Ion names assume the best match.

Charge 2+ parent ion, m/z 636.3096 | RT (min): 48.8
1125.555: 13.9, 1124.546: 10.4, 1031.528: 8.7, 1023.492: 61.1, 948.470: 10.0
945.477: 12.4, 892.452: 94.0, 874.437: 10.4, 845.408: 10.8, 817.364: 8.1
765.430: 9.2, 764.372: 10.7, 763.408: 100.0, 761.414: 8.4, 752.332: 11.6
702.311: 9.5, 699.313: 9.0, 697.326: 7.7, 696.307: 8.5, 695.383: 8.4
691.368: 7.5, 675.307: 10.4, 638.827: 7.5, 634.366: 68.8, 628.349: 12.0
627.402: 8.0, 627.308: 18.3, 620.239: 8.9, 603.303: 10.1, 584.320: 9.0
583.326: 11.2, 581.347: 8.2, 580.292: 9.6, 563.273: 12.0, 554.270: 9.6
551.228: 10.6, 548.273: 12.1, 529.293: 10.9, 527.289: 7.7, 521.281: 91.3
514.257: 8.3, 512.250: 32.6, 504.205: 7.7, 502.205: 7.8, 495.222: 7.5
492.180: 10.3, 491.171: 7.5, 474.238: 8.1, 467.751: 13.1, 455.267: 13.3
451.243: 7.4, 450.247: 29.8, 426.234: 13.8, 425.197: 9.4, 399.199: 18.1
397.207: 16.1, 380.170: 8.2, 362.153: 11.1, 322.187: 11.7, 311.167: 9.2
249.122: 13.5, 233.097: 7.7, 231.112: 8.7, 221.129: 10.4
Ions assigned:
763.408 → y6
892.452 → y7
521.281 → y4
634.366 → y5
1023.492 → y8
512.250 → y8^2
450.247 → y3
627.308 → prec-H2O^2
1125.555 → y9 isotope
249.122 → b2
322.187 → y2
362.153 → b3-H2O
221.129 → a2
874.437 → y7-H2O
1124.546 → y9
620.239 → b5-H2O
231.112 → b2-H2O
233.097 → internal-TM
Shortlist:
* FTMEELAQFR (confidence 99%)
Formula: C57H86N14O17S
Precursor mass error: +2.4 ppm
Bond coverage: 8 of 9
Neutral mass: 1270.605 Da
Residues the ladder does not order: F9-R10

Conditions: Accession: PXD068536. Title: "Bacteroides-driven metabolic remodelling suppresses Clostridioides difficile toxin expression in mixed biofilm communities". The sample was obtained from Phocaeicola dorei CL02T00C15. Recorded for this sample: strain: CL02T00C15; medium: SAB+ broth. Proteolysis: trypsin. The instrument in this experiment was timsTOF Pro.